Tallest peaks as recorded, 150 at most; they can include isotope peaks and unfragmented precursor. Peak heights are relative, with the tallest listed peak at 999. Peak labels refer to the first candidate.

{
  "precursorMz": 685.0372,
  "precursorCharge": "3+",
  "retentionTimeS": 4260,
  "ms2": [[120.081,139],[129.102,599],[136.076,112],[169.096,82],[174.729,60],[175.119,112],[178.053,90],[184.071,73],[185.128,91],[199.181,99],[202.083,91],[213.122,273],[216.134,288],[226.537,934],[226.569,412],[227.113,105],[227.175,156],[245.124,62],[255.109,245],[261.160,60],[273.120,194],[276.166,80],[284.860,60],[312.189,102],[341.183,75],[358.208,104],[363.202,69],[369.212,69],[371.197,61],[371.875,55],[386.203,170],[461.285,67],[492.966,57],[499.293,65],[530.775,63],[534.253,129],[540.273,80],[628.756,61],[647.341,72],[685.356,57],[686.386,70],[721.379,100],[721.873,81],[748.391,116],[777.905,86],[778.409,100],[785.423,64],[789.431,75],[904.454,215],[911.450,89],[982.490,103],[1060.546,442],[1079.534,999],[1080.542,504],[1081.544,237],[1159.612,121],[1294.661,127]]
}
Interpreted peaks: 120.081 imm(F), 136.076 imm(Y), 175.119 y(1), 184.071 b(3)-H2O, 202.083 b(3), 245.124 a(4), 255.109 b(4)-H2O, 273.120 b(4), 276.166 y(2), 358.208 a(5), 363.202 int FSK, 386.203 b(5), 499.293 b(6), 534.253 y(4), 540.273 y(9)^2+, 647.341 y(5), 721.379 y(12)^2+, 748.391 y(6), 777.905 y(13)^2+, 778.409 y(13)^2+ M+1, 911.450 y(7), 982.490 y(8), 1079.534 y(9), 1080.542 y(9) M+1, 1081.544 y(9) M+2, 1294.661 y(11)
Suggested sequence: GGSAILLFSKPAYTIEETR (99%)
Molecular formula: C93H149N23O29 | Monoisotopic mass: 2052.0892 Da | Intensity explained: 46% | Protein: Uncharacterized protein (FOMPIDRAFT_1034256, S8FWT1) | Precursor neutral mass: 2052.090 Da | Order taken from the database: G1-S3, S9-K10

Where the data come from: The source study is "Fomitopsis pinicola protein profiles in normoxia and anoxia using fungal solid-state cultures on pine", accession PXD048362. Sampled organism(s): Fomitopsis pinicola. The protein sample was treated with trypsin for digestion. Which instrument? Orbitrap Exploris 480.